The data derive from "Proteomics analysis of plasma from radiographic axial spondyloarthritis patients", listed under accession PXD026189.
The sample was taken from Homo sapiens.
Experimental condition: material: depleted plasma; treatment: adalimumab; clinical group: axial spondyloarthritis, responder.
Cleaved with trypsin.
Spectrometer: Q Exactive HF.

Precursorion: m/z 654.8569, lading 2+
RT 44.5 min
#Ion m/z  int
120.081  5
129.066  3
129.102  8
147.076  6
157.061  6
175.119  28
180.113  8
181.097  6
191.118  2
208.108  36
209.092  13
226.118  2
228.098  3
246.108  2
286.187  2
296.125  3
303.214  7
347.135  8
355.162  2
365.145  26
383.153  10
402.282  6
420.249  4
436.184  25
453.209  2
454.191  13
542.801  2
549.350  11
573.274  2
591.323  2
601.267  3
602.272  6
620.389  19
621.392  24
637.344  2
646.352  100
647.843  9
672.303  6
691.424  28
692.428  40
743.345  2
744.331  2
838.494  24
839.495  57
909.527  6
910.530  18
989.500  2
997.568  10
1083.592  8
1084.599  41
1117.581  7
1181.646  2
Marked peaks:
175.119 y1
303.214 y2
402.282 y3
549.350 y4
620.389 y5
691.424 y6
838.494 y7
909.527 y8
1083.592 y10
226.118 b2
286.187 y2-NH3
208.108 b2-H2O
209.092 b2-NH3
296.125 b3-NH3
383.153 b4-NH3
453.209 b5-H2O
454.191 b5-NH3
601.267 b6-NH3
672.303 b7-NH3
228.098 internal SSA-H2O
246.108 internal SSA
120.081 imm(F)
Assignment: QPSSAFAAFVKR (firm)
Calculated monoisotopic mass: 1307.6986 Da; Precursor error: +0.5 ppm; Explained intensity: 35%; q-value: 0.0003; Species: Homo sapiens; Precursor neutral mass: 1307.699 Da; Order not fixed by the main ion series: Q1-P2